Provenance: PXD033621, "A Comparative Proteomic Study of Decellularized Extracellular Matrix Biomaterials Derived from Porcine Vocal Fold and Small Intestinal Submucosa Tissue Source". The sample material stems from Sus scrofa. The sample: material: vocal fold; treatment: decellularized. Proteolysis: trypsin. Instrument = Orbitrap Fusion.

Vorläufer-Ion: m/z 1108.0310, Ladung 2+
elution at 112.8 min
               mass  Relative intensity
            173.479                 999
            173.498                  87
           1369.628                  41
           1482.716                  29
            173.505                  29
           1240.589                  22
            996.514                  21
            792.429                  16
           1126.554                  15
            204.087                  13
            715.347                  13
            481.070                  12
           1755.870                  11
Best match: LSATSSWLEDEGFGATTAMLK
Posterior probability: 90%
Lower-ranked matches: none
Mods: none
Formula: C97H151N23O34S
Calculated mass: 2214.0515 Da
Matched intensity: 11%
Backbone bonds with an ion: 5 of 20
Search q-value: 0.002
Measured neutral mass: 2214.047 Da
Order taken from the database: L1-W7, D10-E11, G12-F13, G14-K21
Identified fragments:
- b7-18, 715.347
- y8, 792.429
- y10, 996.514
- y12, 1240.589
- y13, 1369.628
- y14, 1482.716